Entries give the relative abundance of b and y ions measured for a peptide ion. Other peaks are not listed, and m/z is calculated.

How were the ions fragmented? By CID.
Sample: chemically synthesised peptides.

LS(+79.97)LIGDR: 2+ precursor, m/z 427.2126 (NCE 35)
175.119 31.0 y1+
230.629 2.0 y4++
281.090 23.0 b2+
287.171 7.0 y5++
290.146 5.0 y2+
347.167 100.0 y3+
370.671 15.0 y6++
394.174 12.0 b3+
460.251 53.0 y4+
507.258 24.0 b4+
564.279 1.0 b5+
573.336 44.0 y5+
679.306 7.0 b6+
740.334 13.0 y6+

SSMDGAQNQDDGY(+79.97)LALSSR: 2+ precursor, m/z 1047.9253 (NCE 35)
349.183 60.0 y3+
421.139 4.0 b4+
462.267 53.0 y4+
478.160 8.0 b5+
531.237 6.0 y9++
533.304 61.0 y5+
549.197 12.0 b6+
588.750 3.0 y10++
646.388 80.0 y6+
677.256 17.0 b7+
709.801 7.0 y12++
773.830 9.0 y13++
791.299 16.0 b8+
809.349 6.0 y14++
837.860 100.0 y15++
889.418 16.0 y7+
895.373 30.0 y16++
919.357 22.0 b9+
946.439 85.0 y8+
1004.409 26.0 y18++
1034.384 27.0 b10+
1061.466 50.0 y9+
1149.411 32.0 b11+
1176.493 69.0 y10+
1206.433 5.0 b12+
1304.552 7.0 y11+
1418.595 78.0 y12+
1449.462 24.0 b13+
1546.653 11.0 y13+
1562.547 22.0 b14+
1617.690 14.0 y14+
1633.584 20.0 b15+
1674.712 7.0 y15+
1746.668 44.0 b16+
1789.739 2.0 y16+
1833.700 12.0 b17+
1920.779 3.0 y17+

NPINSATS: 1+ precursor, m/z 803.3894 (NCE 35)
325.187 40.0 b3+
365.167 1.0 y4+
439.230 28.0 b4+
479.210 15.0 y5+
526.262 26.0 b5+
592.294 8.0 y6+
597.299 91.0 b6+
689.346 40.0 y7+
698.347 100.0 b7+

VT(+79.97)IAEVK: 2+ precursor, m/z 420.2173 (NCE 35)
147.113 6.0 y1+
246.181 100.0 y2+
281.090 17.0 b2+
370.683 5.0 y6++
375.224 6.0 y3+
394.174 2.0 b3+
446.261 28.0 y4+
465.211 4.0 b4+
559.345 51.0 y5+
594.253 17.0 b5+
693.322 2.0 b6+
740.359 15.0 y6+